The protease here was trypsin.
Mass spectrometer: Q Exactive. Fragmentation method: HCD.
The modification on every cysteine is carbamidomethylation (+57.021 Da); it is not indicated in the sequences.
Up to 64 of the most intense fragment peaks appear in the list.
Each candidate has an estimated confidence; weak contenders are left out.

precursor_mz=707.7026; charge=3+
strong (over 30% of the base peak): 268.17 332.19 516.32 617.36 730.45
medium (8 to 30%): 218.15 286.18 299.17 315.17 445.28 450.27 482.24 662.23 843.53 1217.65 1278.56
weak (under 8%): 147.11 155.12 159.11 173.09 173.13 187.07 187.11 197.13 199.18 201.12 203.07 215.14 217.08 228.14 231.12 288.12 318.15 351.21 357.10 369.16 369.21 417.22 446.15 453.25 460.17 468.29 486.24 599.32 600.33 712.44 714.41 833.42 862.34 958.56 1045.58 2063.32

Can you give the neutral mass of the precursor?
The value is 2120.086 Da, the product of (m/z − 1.00728) and 3.

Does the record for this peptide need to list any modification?
Modifications to report: none.

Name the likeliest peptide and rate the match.
VSVMSITDAGDSDILTALNAK (prob. 0.99)

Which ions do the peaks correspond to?
147.11 -> y1; 218.15 -> y2; 332.19 -> y3; 445.28 -> y4; 516.32 -> y5; 617.36 -> y6; 730.45 -> y7; 843.53 -> y8; 958.56 -> y9; 1045.58 -> y10; 1217.65 -> y12; 187.11 -> b2; 286.18 -> b3; 417.22 -> b4; 833.42 -> b8; 1278.56 -> b13; 201.12 -> y2-NH3; 315.17 -> y3-NH3; 600.33 -> y6-NH3; 712.44 -> y7-H2O; 268.17 -> b3-H2O; 486.24 -> b5-H2O; 599.32 -> b6-H2O; 159.11 -> a2; 173.09 -> int TA; 187.07 -> int DA; 197.13 -> int IT-H2O; 203.07 -> int DS; 215.14 -> int IT; 217.08 -> int TD; 228.14 -> int LN; 231.12 -> int VM; 288.12 -> int TDA; 299.17 -> int ALN; 318.15 -> int SVM

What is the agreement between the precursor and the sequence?
The theoretical m/z is 707.6963, which gives an error of +8.9 ppm.

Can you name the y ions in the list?
y1, y2, y3, y4, y5, y6, y7, y8, y9, y10 and y12.

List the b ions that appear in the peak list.
b2, b3, b4, b8 and b13.

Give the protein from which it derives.
Large ribosomal subunit protein eL30 (rpl30, Q55BS9), residues 91 to 111.